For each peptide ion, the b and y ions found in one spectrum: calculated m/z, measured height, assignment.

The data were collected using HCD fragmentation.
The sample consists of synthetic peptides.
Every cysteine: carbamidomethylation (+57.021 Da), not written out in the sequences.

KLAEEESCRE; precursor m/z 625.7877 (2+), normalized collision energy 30
242.186	172	b2
313.223	69	b3
442.266	69	b4
551.224	172	y4
552.261	69	b9++
571.309	34	b5
680.267	172	y5
700.351	34	b6
809.309	276	y6
938.352	241	y7
1009.389	999	y8
1122.473	482	y9

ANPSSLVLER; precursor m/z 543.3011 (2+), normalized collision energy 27
175.119	40	y1
186.087	120	b2
304.162	10	y2
417.246	40	y3
450.761	999	y8++
507.783	30	y9++
516.314	70	y4
629.398	60	y5
716.430	120	y6
803.462	70	y7
900.515	260	y8
911.483	20	b9

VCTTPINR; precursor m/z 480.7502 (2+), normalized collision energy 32
175.119	60	y1
250.153	90	y4++
260.106	270	b2
289.162	30	y2
300.677	20	y5++
361.154	20	b3
402.246	30	y3
431.216	70	y7++
499.299	569	y4
600.346	290	y5
701.394	999	y6
861.425	170	y7

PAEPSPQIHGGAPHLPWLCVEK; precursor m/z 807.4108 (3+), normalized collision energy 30
147.113	110	y1
169.097	799	b2
276.155	40	y2
298.140	729	b3
482.225	40	b5
535.254	180	y4
536.265	50	b11++
571.783	50	b12++
639.837	110	y10++
648.339	100	y5
688.839	150	b14++
732.377	60	y13++
745.381	320	b15++
800.906	130	y14++
931.471	929	y7
957.479	60	b9
970.004	460	y17++
1013.520	110	y18++
1023.504	50	b19++
1044.555	190	y8
1062.046	999	y19++
1126.568	60	y20++
1162.086	100	y21++
1278.666	140	y10
1463.746	40	y13
1600.805	50	y14

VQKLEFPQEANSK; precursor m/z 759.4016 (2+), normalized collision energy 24
147.113	80	y1
228.134	639	b2
234.145	80	y2
348.188	90	y3
356.229	160	b3
419.225	100	y4
469.313	400	b4
548.267	60	y5
598.356	350	b5
645.838	999	y11++
709.867	140	y12++
745.424	330	b6
773.379	899	y7
920.447	480	y8
1049.490	599	y9
1099.578	80	b9
1162.574	829	y10
1290.669	480	y11

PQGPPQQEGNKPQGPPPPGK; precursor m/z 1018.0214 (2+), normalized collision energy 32
226.119	110	b2
283.140	120	b3
301.187	70	y3
380.193	100	b4
398.240	300	y4
495.293	370	y5
592.345	370	y6
605.304	70	b6
649.367	180	y7
733.363	80	b7
828.429	60	y16++
862.405	140	b8
874.478	480	y9
876.955	819	y17++
905.466	999	y18++
1002.573	120	y10
1161.565	220	b11
1173.637	180	y12
1302.680	130	y13
1430.739	130	y14
1443.698	150	b14
1540.750	110	b15
1655.850	150	y16